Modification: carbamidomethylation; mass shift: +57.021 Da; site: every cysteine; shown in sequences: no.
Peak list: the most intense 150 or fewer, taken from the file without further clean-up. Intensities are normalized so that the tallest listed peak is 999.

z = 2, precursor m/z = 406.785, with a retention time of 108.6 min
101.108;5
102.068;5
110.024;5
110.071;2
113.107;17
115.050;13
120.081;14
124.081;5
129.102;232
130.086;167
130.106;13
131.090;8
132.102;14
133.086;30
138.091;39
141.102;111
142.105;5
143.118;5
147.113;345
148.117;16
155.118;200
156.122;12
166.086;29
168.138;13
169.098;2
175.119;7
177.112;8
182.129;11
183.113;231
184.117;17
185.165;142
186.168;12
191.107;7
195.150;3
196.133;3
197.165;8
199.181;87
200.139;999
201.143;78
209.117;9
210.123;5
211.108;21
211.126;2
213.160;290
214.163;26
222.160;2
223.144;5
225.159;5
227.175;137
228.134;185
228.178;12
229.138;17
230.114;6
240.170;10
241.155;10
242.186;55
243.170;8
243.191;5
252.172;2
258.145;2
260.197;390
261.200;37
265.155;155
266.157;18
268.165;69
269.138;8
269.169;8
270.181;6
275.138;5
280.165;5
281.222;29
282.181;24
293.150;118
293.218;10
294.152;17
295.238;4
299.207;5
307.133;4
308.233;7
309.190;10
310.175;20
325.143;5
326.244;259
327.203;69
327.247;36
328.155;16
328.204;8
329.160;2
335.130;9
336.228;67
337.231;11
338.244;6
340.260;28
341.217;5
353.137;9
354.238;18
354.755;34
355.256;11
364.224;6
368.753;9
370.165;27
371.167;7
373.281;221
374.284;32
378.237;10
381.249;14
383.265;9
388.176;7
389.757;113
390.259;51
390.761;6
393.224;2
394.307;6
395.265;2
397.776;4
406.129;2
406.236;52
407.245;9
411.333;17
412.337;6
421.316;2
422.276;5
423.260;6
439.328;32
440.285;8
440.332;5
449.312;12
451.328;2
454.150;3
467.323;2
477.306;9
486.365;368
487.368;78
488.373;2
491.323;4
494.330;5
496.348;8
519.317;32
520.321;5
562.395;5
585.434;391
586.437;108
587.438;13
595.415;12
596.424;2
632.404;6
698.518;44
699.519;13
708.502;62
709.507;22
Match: NLVLLLK, 99%
Explained intensity: 71%
Bonds covered: 6 of 6
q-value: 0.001
From protein: Protein-glutamine gamma-glutamyltransferase E (TGM3, Q08188)
Organism: Homo sapiens
Measured neutral mass: 811.555 Da
Residues whose order the peaks leave open: none
Interpreted peaks:
immonium K 101.108
y1-H2O+ 129.102
y1-NH3+ 130.086
y1-H2O+ iso1 130.106
y1-NH3+ iso1 131.090
y1+ 147.113
y1+ iso1 148.117
LV-CO internal 185.165
LV-CO internal iso1 186.168
LL-CO internal 199.181
a2+ 200.139
a2+ iso1 201.143
b2-H2O+ 210.123
b2-NH3+ 211.108
LV internal 213.160
LV internal iso1 214.163
LL internal 227.175
b2+ 228.134
LL internal iso1 228.178
b2+ iso1 229.138
y2-H2O+ 242.186
y2-NH3+ 243.170
y2-H2O+ iso1 243.191
y2+ 260.197
y2+ iso1 261.200
y5++ 293.218
a3+ 299.207
b3-H2O+ 309.190
b3-NH3+ 310.175
LVL internal 326.244
b3+ 327.203
LVL internal iso1 327.247
b3+ iso1 328.204
LLL internal 340.260
y3+ 373.281
y3+ iso1 374.284
precursor-H2O++ 397.776
b4-H2O+ 422.276
b4-NH3+ 423.260
LVLL internal 439.328
b4+ 440.285
LVLL internal iso1 440.332
y4+ 486.365
y4+ iso1 487.368
y4+ iso2 488.373
y5+ 585.434
y5+ iso1 586.437
y5+ iso2 587.438
y6+ 698.518
y6+ iso1 699.519

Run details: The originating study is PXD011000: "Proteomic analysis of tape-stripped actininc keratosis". Organism: Homo sapiens. Sample details: material: skin stratum corneum (tape strip); clinical group: actinic keratosis lesion. Proteins were cut into peptides with trypsin. Fragment spectra were generated by HCD and measured on Q Exactive.